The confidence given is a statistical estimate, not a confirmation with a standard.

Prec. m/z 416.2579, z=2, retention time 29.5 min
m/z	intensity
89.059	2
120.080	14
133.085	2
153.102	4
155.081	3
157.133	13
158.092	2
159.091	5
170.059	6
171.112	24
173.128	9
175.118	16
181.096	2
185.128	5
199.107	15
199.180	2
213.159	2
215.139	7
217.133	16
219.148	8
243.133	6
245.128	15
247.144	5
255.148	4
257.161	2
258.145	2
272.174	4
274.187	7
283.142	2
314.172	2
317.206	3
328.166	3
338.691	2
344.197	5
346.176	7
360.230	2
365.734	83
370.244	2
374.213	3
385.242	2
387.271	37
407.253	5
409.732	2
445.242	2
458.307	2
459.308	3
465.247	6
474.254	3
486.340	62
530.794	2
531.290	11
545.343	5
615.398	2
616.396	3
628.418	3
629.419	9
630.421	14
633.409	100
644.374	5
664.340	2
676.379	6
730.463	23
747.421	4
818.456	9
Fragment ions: y_1 +R = 175.118, y_2 +V = 274.187, y_3 +L = 387.271, y_4 +V = 486.340, y_5 +F = 633.409, y_5^2+ = 317.206, y_6 +P = 730.463, y_6^2+ = 365.734, b_2 +TP = 199.107, b_3 +F = 346.176, b_4 +V = 445.242, y_1-17 = 158.092, y_2-17 = 257.161, y_3-17 = 370.244, b_2-18 = 181.096, b_3-18 = 328.166, a_2 = 171.112, precursor-18^2+ = 407.253, internal VL = 213.159, internal PF-28 = 217.133, internal FV-28 = 219.148, internal PF = 245.128, internal FV = 247.144, internal PFV = 344.197, internal FVL = 360.230, F immonium = 120.080
Interpretation: TPFVLVR
Estimated probability: 0.99
Other candidates: none close
Molecular formula: C40H66N10O9
Error: -0.2 ppm
Share of listed intensity explained: 73%
Bonds covered: 6 of 6
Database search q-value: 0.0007
Organism: Ferrimicrobium acidiphilum
Order not shown by the fragments: none

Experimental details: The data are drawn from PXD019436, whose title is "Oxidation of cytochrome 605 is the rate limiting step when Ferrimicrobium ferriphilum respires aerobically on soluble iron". Organism: Ferrimicrobium acidiphilum DSM 19497. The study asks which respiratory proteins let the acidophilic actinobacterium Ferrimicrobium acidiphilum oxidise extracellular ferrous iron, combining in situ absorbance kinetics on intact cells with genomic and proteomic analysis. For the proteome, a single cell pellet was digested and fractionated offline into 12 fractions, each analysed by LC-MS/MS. Sample conditions: strain: DSM 19497; material: cells. Peptides were generated by digestion with trypsin. Fragmentation by HCD; spectra measured on Orbitrap Fusion.